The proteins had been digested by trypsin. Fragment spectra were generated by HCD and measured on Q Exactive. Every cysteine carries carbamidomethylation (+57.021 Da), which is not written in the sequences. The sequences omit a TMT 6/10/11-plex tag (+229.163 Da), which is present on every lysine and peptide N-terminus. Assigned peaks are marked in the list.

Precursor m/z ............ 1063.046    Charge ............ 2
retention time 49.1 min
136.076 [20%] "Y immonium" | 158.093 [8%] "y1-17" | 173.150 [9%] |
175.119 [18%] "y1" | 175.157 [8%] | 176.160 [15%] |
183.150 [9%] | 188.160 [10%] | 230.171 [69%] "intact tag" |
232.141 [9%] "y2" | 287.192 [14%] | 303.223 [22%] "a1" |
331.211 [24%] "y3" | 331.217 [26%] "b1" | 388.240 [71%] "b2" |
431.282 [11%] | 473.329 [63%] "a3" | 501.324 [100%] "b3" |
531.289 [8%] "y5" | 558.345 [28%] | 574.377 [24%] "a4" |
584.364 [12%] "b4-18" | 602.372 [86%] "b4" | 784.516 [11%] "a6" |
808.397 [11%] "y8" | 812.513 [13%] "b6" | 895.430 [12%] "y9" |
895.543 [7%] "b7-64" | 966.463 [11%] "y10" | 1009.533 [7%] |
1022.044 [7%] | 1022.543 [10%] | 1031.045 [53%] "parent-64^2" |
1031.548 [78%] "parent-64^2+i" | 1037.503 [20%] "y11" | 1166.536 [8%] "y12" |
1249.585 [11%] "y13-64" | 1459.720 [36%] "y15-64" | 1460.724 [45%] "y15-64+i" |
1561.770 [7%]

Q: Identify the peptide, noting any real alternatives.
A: TGLTPLM(ox)EAASGGYAEVGR
How sure: 0.99

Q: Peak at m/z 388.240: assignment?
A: It is b2 at m/z 388.240: the first 2 residues (TG), charge 1+.

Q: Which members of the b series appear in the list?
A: b1, b2, b3, b4 and b6.